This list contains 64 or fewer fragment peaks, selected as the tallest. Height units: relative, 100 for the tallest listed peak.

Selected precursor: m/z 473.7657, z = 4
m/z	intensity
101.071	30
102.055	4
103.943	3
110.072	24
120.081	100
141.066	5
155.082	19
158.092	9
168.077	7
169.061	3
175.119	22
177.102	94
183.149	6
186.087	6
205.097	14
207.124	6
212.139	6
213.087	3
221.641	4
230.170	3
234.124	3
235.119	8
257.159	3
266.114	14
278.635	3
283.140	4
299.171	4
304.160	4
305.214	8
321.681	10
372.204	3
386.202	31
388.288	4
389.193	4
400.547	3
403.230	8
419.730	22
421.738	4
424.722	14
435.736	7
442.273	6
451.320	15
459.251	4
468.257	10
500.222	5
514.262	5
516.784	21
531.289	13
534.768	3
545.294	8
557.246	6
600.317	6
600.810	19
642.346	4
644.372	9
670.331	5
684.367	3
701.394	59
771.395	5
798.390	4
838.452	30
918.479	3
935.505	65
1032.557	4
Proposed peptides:
  (+304.21)-HAEEVESINQK(+304.21): 90%
Modifications: a TMTpro tag on the N-terminus and a TMTpro tag on K11
Elemental formula: C69[13C]14H136N18[15N]4O27
Calculated monoisotopic mass: 1891.0296 Da
Mass error: +2.1 ppm
Marked peaks:
101.071 → imm Q
102.055 → imm E
110.072 → imm H
221.641 → b1²⁺
257.159 → b2²⁺
305.214 → cleaved tag
321.681 → b3²⁺
386.202 → b4²⁺
435.736 → b5²⁺
442.273 → b1
451.320 → y1
534.768 → b7-H2O²⁺
600.317 → b8²⁺
771.395 → b4

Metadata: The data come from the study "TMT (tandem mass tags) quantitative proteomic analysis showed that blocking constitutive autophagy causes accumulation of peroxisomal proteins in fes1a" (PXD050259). Sample origin: Arabidopsis thaliana. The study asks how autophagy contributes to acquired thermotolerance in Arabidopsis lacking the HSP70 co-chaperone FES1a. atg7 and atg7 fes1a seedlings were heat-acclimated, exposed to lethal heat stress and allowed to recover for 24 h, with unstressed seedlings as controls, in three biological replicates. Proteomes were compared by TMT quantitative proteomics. Conditions of this sample: material: seedlings; medium: MS solid medium. Cleavage enzyme: trypsin. For these measurements the instrument was Q Exactive HF and fragmentation was done by HCD.